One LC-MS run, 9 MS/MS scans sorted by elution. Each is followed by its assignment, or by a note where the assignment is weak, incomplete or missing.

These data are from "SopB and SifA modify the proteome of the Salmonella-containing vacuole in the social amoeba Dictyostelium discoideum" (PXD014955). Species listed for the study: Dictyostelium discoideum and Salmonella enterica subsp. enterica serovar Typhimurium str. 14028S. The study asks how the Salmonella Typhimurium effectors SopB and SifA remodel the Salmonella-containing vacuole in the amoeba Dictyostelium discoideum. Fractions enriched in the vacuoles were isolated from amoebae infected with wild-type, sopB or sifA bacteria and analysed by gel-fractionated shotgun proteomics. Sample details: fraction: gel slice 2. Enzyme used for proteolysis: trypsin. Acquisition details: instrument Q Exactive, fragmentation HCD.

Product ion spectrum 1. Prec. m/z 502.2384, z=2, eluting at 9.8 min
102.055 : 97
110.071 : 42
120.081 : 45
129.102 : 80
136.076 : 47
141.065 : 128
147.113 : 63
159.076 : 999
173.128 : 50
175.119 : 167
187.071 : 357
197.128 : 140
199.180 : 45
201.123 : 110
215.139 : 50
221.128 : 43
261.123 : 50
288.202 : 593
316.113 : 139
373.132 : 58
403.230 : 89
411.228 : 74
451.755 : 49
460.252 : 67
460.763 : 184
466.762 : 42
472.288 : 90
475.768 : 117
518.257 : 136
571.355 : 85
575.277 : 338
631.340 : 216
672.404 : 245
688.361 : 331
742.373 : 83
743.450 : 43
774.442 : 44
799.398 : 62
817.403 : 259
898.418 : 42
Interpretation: DAEID(+57.02)DLR
Conf.: speculative, 35%
Competing matches: DAEIDD(+57.02)LR (speculative, 35%); DAE(+57.02)IDDLR (speculative, 5%)
These differ only in where the modification sits.
Peak labels for the first candidate: 102.055 (imm. E); 159.076 (a(2)); 175.119 (y(1)); 187.071 (b(2)); 288.202 (y(2)); 316.113 (b(3)); 403.230 (y(3)); 575.277 (y(4)); 688.361 (y(5)); 799.398 (y(6)-H2O); 817.403 (y(6))

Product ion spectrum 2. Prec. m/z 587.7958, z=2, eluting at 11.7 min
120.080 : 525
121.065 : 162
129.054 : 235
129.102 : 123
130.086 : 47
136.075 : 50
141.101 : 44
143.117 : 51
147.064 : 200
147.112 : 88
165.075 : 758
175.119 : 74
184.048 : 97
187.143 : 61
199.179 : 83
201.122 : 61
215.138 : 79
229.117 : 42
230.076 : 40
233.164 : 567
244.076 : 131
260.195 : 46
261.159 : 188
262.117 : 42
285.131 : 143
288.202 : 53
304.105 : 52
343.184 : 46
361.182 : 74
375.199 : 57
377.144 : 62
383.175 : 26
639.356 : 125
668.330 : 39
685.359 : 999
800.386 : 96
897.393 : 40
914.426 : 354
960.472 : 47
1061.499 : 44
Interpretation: LFNDPNIAS(+27.99)R
Conf.: good, 85%
Competing matches: -
Bonds covered: 6 of 9
Peak labels: 120.080 (imm. F); 175.119 (y(1)); 230.076 (int. ND); 233.164 (a(2)); 261.159 (b(2)); 262.117 (int. FN); 343.184 (y(6) 2+); 361.182 (y(3)); 375.199 (b(3)); 377.144 (int. FND); 668.330 (y(6)-NH3); 685.359 (y(6)); 800.386 (y(7)); 897.393 (y(8)-NH3); 914.426 (y(8)); 1061.499 (y(9))

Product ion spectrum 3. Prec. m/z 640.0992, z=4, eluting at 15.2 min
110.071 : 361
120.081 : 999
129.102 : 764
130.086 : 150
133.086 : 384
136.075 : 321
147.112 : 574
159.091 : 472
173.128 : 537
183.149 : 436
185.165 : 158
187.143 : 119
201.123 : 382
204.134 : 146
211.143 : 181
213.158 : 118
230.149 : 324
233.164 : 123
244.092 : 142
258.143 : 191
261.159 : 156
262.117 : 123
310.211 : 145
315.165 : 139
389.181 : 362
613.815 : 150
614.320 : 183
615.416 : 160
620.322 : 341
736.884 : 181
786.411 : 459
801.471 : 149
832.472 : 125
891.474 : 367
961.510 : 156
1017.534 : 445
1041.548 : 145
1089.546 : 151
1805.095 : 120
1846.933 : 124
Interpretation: LSM(+15.99)KPTTPIVVFHQELVSGSIEK via the M+1 peak
Conf.: good, 90%
Competing matches: -
Bonds covered: 9 of 22
Peak labels: 110.071 (imm. H); 120.081 (imm. F); 129.102 (y(1)-H2O); 130.086 (y(1)-NH3); 147.112 (y(1)); 173.128 (a(2)); 183.149 (int. PI-CO); 185.165 (int. IV-CO); 201.123 (b(2)); 211.143 (int. PI); 213.158 (int. IV); 258.143 (y(2)-H2O); 310.211 (int. PIV); 613.815 (y(11) 2+); 614.320 (y(11) 2+ M+1); 620.322 (y(6)); 736.884 (y(13) 2+); 786.411 (y(14) 2+); 832.472 (y(8)); 891.474 (y(16) 2+); 961.510 (y(9))

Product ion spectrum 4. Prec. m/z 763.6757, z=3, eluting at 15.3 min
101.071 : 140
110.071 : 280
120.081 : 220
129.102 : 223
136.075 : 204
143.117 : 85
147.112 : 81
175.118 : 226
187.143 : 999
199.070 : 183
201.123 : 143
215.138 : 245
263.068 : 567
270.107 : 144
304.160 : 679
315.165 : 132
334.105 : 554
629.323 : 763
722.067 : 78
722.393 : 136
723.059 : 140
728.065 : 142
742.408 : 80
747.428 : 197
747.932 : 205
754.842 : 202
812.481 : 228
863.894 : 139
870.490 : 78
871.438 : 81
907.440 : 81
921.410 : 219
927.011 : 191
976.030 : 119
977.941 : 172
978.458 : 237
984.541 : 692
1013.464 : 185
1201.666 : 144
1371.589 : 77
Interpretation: M(+15.99)DAIDAFHENQEELPLDER via the M+1 peak
Conf.: firm, 99%
Competing matches: -
Bonds covered: 10 of 18
Peak labels: 101.071 (imm. Q); 110.071 (imm. H); 120.081 (imm. F); 175.118 (y(1)); 199.070 (b(2)-CH4SO); 263.068 (b(2)); 270.107 (b(3)-CH4SO); 304.160 (y(2)); 315.165 (y(5) 2+); 334.105 (b(3)); 629.323 (y(5)); 742.408 (y(6)); 754.842 (y(12) 2+); 863.894 (y(14) 2+); 871.438 (y(7)); 921.410 (y(15) 2+); 977.941 (y(16) 2+); 1013.464 (y(17) 2+)

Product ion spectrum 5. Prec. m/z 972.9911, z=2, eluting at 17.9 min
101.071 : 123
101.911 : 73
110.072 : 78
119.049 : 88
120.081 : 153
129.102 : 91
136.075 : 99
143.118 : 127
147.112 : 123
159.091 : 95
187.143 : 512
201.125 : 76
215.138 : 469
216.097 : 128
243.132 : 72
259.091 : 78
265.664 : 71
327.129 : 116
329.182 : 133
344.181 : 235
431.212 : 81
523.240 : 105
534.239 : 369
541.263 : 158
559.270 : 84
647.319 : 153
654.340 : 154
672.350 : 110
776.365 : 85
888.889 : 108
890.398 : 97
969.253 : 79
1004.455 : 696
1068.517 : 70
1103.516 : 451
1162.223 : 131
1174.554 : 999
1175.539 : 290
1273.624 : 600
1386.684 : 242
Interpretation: no confident match

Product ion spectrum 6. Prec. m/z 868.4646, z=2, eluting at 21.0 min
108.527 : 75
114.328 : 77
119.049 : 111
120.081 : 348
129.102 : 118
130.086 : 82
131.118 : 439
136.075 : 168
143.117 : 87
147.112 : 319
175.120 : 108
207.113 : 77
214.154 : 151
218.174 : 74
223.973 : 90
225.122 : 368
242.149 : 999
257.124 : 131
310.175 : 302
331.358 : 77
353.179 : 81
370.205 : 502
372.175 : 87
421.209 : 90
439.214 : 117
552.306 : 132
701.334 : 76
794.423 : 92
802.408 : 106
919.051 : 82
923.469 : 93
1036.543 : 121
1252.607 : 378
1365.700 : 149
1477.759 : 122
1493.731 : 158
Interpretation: LQQLSELEEIIEYK via the M+1 peak
Conf.: firm, 99%
Competing matches: -
Bonds covered: 10 of 13
Peak labels: 129.102 (y(1)-H2O); 130.086 (y(1)-NH3); 136.075 (imm. Y); 147.112 (y(1)); 214.154 (a(2)); 225.122 (b(2)-NH3); 242.149 (b(2)); 257.124 (int. QQ); 310.175 (y(2)); 353.179 (b(3)-NH3); 370.205 (b(3)); 372.175 (int. ELE); 421.209 (y(3)-H2O); 439.214 (y(3)); 552.306 (y(4)); 794.423 (y(6)); 802.408 (y(13)-H2O 2+); 923.469 (y(7)); 1036.543 (y(8)); 1252.607 (y(10)); 1365.700 (y(11))

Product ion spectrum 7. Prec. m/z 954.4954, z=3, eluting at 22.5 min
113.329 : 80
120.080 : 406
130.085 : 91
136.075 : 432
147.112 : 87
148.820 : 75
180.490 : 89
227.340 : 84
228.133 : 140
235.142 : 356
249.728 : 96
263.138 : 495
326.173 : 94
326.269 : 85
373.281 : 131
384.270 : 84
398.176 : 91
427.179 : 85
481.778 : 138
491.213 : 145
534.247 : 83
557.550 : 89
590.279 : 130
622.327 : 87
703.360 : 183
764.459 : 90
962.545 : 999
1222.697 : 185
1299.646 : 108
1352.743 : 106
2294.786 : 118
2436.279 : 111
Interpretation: YVFSNVNNQAGSNIEFLPTYEVLIK via the M+2 peak
Conf.: fair, 75%
Competing matches: -
Peak labels: 120.080 (imm. F); 130.085 (y(1)-NH3); 136.075 (imm. Y); 147.112 (y(1)); 228.133 (int. NI); 235.142 (a(2)); 263.138 (b(2)); 373.281 (y(3)); 481.778 (y(8) 2+); 491.213 (int. PTYE); 590.279 (int. PTYEV); 703.360 (int. PTYEVL); 764.459 (y(6)); 962.545 (y(8)); 1222.697 (y(10))

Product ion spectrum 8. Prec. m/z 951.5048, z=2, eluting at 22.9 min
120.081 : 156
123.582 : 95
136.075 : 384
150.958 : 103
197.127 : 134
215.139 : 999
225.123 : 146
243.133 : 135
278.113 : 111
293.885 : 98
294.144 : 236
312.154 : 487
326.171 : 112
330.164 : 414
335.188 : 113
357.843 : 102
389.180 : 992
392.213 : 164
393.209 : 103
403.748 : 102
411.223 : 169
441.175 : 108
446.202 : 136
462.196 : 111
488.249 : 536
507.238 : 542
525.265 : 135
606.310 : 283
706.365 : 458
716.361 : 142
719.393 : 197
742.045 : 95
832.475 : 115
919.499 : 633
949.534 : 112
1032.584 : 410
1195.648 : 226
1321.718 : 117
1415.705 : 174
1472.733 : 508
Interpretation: EISVGGYYISLLVDGTSK via the M+1 peak
Conf.: good, 90%
Competing matches: -
Bonds covered: 12 of 17
Peak labels: 136.075 (imm. Y); 215.139 (a(2)); 225.123 (b(2)-H2O); 243.133 (b(2)); 278.113 (int. GGY); 312.154 (b(3)-H2O); 330.164 (b(3)); 335.188 (y(3)); 392.213 (y(4)); 411.223 (b(4)-H2O); 441.175 (int. GGYY); 507.238 (y(5)); 525.265 (b(6)-H2O); 606.310 (y(6)); 719.393 (y(7)); 832.475 (y(8)); 919.499 (y(9)); 1032.584 (y(10)); 1195.648 (y(11)); 1472.733 (y(14))

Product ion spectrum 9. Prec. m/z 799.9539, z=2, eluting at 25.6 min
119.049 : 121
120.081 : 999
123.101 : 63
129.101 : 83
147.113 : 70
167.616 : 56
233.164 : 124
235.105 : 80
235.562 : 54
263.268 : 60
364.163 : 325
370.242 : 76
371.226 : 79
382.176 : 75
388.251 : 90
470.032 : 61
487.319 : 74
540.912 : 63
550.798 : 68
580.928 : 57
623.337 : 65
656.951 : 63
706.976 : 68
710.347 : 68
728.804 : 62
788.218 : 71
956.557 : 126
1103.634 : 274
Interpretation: FSFLFDQLLVQLK via the M+1 peak
Conf.: firm, 99%
Competing matches: -
Bonds covered: 6 of 12
Peak labels: 120.081 (imm. F); 129.101 (y(1)-H2O); 147.113 (y(1)); 235.105 (b(2)); 364.163 (b(3)-H2O); 370.242 (y(3)-H2O); 371.226 (y(3)-NH3); 382.176 (b(3)); 388.251 (y(3)); 487.319 (y(4)); 1103.634 (y(9))